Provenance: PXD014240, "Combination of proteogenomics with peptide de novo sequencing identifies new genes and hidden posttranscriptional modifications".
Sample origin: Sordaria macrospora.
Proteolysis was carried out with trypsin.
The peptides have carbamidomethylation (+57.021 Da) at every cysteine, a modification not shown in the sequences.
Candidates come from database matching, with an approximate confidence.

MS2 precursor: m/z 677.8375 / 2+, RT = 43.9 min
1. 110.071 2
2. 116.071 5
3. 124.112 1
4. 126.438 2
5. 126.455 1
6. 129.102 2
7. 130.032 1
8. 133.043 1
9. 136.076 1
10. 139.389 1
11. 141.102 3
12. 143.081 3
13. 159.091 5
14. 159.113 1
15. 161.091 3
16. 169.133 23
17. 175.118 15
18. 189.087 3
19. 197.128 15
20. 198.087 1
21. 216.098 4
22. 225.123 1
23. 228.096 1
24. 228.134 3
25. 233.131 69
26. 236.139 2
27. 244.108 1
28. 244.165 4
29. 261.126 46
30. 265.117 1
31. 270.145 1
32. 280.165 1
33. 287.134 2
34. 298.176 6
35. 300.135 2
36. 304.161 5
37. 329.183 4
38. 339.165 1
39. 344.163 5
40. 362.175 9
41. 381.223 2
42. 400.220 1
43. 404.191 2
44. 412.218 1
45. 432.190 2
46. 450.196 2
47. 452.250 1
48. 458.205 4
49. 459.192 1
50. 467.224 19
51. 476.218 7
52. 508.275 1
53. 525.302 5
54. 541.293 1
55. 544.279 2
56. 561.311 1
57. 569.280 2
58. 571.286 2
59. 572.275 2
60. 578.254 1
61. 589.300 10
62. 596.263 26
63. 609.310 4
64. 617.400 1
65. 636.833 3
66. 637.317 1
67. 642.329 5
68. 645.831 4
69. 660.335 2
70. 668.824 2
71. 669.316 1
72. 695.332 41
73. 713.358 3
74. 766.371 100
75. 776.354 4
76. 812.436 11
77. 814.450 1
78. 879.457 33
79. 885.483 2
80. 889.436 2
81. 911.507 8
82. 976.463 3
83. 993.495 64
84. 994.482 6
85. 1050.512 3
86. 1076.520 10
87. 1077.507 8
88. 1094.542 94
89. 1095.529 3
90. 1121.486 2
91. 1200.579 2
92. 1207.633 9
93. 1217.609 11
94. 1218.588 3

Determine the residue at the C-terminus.
R (arginine).

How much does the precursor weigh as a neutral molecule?
In daltons, 1353.660, from (m/z − 1.00728) × 2.

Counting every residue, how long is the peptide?
11 residues long.

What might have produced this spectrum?
#1 M[Oxidation]LTNLAVEYER | almost certain, 99%

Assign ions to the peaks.
136.076 = Y immonium | 175.118 = y(1) | 197.128 = b(2)-CH4SO | 198.087 = internal TN-H2O | 216.098 = internal TN | 228.134 = internal NL | 233.131 = a(2) | 261.126 = b(2) | 287.134 = y(2)-NH3 | 298.176 = b(3)-CH4SO | 304.161 = y(2) | 329.183 = internal LTN | 339.165 = y(5)-H2O 2+ | 344.163 = b(3)-H2O | 362.175 = b(3) | 400.220 = internal TNLA | 412.218 = b(4)-CH4SO | 450.196 = y(3)-NH3 | 458.205 = b(4)-H2O | 459.192 = b(4)-NH3 | 467.224 = y(3) | 476.218 = b(4) | 525.302 = b(5)-CH4SO | 571.286 = b(5)-H2O | 572.275 = b(5)-NH3 | 578.254 = y(4)-H2O | 589.300 = b(5) | 596.263 = y(4) | 642.329 = b(6)-H2O | 660.335 = b(6) | 668.824 = precursor-H2O 2+ | 669.316 = precursor-NH3 2+ | 695.332 = y(5) | 766.371 = y(6) | 879.457 = y(7) | 976.463 = y(8)-NH3 | 993.495 = y(8) | 1076.520 = y(9)-H2O | 1077.507 = y(9)-NH3 | 1094.542 = y(9) | 1207.633 = y(10)

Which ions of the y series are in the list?
y1, y2, y3, y4, y5, y6, y7, y8, y9 and y10.

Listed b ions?
b2, b3, b4, b5 and b6.

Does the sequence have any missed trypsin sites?
None.